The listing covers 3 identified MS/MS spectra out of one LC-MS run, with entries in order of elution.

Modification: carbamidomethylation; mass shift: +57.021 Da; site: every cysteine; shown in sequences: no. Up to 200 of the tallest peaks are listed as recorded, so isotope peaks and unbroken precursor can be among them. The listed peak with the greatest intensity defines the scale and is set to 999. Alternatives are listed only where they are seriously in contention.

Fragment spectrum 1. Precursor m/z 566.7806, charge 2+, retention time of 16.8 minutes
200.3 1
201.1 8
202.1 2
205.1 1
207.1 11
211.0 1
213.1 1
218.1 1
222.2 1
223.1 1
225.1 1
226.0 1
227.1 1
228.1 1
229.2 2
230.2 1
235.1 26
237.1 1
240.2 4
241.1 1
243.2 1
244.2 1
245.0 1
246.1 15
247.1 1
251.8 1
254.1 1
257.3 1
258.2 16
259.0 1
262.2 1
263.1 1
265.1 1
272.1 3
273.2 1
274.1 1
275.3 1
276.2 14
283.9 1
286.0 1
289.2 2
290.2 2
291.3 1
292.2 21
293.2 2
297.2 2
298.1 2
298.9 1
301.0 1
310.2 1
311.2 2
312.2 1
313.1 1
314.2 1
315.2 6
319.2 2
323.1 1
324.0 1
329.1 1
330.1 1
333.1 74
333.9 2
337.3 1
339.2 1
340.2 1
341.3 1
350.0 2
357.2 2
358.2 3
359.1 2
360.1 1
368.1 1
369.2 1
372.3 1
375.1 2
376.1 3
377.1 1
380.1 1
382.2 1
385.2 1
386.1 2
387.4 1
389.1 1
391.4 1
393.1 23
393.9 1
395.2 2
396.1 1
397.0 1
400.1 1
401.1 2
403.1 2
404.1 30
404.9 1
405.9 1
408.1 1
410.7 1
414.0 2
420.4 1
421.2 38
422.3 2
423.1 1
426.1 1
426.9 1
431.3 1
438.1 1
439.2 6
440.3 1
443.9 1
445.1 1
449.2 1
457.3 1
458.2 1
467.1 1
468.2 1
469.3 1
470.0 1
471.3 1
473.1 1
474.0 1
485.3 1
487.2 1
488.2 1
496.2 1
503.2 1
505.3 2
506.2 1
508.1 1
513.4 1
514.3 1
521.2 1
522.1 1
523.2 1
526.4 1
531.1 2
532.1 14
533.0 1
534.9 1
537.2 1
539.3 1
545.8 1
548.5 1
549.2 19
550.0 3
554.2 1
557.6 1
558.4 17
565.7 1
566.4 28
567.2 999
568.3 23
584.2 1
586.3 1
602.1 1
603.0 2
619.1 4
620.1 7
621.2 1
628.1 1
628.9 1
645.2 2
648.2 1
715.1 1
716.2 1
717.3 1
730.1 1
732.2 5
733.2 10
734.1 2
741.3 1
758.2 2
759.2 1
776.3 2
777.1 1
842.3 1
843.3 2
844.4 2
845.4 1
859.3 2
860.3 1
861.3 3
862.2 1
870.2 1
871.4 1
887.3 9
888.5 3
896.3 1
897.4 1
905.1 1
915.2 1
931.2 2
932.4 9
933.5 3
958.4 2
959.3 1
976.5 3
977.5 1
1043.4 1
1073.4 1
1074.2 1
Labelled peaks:
- 246.1: y2
- 375.1: y3
- 776.3: y6
- 976.5: y8
- 645.2: b5
- 887.3: b7
- 229.2: y2-NH3
- 358.2: y3-NH3
- 888.5: b7 M+1
- 977.5: y8 M+1
Ranked matches:
* RAEQCIEAR (very likely)
Precursor error: +1.0 ppm
Cleavages seen: 5 of 8

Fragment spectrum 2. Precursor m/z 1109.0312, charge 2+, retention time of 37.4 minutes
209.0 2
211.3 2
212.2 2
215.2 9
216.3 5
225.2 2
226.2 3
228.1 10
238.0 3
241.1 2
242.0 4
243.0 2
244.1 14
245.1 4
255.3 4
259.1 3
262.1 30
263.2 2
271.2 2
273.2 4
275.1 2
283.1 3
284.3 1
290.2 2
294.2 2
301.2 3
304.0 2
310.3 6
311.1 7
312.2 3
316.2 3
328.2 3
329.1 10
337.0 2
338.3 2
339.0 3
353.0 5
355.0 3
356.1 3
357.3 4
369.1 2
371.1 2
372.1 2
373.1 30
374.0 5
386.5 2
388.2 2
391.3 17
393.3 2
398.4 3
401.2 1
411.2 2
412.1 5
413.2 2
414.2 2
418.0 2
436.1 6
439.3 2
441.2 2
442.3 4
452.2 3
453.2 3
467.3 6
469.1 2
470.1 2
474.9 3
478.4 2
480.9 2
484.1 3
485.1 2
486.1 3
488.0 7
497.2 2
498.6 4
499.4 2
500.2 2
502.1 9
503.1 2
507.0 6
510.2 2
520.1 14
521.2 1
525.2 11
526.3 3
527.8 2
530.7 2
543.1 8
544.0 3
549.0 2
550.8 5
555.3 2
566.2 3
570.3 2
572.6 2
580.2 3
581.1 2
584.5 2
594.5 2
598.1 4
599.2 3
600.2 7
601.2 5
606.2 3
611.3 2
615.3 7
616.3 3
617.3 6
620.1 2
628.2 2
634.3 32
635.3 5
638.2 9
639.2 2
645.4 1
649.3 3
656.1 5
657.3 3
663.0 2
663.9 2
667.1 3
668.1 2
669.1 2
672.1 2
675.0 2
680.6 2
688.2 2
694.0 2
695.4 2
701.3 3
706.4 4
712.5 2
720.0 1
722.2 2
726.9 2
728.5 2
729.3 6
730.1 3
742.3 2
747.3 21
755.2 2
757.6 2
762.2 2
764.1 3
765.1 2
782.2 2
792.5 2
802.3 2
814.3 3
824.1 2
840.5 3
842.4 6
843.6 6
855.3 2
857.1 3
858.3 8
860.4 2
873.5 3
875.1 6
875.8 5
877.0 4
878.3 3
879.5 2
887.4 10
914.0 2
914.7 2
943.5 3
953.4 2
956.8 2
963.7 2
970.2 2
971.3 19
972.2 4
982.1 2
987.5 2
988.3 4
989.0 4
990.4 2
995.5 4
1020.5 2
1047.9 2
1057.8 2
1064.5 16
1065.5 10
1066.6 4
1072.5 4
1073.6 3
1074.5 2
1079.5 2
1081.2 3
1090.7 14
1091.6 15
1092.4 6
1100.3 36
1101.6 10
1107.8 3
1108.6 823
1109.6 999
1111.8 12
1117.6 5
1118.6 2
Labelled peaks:
- 262.1: y2
- 391.3: y3
- 520.1: y4
- 634.3: y5
- 747.3: y6
- 988.3: y8
- 1117.6: y9
- 228.1: b2
- 329.1: b3
- 600.2: b5
- 729.3: b6
- 842.4: b7
- 971.3: b8
- 311.1: b3-H2O
- 953.4: b8-H2O
- 301.2: a3
- 701.3: a6
- 814.3: a7
- 943.5: a8
- 1100.3: prec-H2O(2+)
- 521.2: y4 M+1
- 635.3: y5 M+1
- 972.2: b8 M+1
- 1118.6: y9 M+1
Ranked matches:
* LNTDRELEEELQINEEDK (near certain)
Precursor error: +1.5 ppm
Cleavages seen: 13 of 17

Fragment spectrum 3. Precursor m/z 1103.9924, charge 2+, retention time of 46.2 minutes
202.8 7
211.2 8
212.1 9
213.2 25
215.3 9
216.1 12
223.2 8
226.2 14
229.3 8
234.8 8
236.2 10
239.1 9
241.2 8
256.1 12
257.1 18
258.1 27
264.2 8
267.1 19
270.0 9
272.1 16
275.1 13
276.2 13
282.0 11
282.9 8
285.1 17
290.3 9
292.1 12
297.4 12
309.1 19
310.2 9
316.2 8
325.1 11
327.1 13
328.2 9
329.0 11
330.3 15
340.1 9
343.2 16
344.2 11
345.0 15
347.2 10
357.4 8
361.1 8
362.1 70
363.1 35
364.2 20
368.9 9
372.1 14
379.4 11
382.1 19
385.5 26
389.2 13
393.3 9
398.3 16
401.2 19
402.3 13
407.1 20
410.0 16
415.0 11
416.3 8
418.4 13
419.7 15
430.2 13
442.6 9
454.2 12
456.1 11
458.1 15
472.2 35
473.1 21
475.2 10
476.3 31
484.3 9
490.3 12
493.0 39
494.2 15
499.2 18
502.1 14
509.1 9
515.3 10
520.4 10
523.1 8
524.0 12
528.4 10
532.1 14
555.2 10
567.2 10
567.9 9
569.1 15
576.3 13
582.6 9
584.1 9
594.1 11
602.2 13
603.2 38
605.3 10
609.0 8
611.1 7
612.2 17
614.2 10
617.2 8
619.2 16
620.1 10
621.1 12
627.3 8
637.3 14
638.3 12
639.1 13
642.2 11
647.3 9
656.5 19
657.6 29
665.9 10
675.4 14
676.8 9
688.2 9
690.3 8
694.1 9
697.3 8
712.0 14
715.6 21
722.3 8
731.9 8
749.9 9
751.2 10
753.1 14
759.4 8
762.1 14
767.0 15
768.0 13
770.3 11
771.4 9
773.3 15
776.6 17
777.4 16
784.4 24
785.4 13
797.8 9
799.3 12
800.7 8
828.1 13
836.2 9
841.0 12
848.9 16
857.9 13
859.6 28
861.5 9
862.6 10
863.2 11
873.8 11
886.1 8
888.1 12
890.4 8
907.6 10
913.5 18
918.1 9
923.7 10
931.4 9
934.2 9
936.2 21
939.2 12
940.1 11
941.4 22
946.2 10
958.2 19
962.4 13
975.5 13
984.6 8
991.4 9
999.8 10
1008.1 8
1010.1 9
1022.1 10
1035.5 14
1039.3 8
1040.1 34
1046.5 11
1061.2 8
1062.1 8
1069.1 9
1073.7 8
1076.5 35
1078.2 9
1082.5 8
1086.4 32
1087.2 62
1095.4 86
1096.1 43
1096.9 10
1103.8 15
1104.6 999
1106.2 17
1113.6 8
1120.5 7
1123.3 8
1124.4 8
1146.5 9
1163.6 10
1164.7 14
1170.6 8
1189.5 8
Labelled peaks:
- 275.1: y2
- 362.1: y3
- 493.0: y4
- 784.4: y6
- 913.5: y7
- 859.6: y13(2+)
- 637.3: b6
- 1035.5: b9
- 1163.6: b10
- 472.2: b5-H2O
- 619.2: b6-H2O
- 785.4: y6 M+1
Ranked matches:
* ETGSDFIREQMEQYMSQK (near certain)
Precursor error: +1.4 ppm
Cleavages seen: 9 of 17

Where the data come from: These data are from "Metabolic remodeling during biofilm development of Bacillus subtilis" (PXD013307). Origin (species): Bacillus subtilis subsp. subtilis NCIB 3610 = ATCC 6051 = DSM 10. Sample details: strain: NCIB 3610; material: pellicle biofilm cells; time: 28 h. enzyme=trypsin. Fragmentation method: HCD. MS2 resolution: low (0.5 m/z tolerance).